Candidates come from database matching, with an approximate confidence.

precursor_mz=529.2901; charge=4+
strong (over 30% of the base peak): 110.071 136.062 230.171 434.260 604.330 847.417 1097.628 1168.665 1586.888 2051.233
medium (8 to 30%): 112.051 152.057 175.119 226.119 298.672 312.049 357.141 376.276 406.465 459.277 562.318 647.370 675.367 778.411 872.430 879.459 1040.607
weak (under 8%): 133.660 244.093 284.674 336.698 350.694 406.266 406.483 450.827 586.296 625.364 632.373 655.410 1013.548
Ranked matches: {"(+229.16)-GFP(+15.99)GADGVAGPK(+229.16)GPAGER": "medium"}
Measured neutral mass: 2113.131 Da
Assigned peaks: 175.119 = y1+, 226.119 = internal-AGP, 230.171 = whole tag, 244.093 = internal-GAD, 357.141 = internal-P(+15.99)GAD, 406.266 = a2+, 434.260 = b2+, 586.296 = y6+, 604.330 = b4+, 625.364 = y11-H2O++, 647.370 = a5+, 675.367 = b5+, 847.417 = b7+, 1040.607 = y8+, 1097.628 = y9+, 1168.665 = y10+

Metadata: Sampled organism(s): Homo sapiens. Experimental condition: material: esophageal biopsy; multiplexed: Barrett's esophagus, paired adjacent normal and non-Barrett's control biopsies. The enzyme used for digestion was trypsin. The mass spectrometer was Q Exactive HF-X. Fragment m/z values are singly charged equivalents where a charge could be assigned, and as recorded otherwise.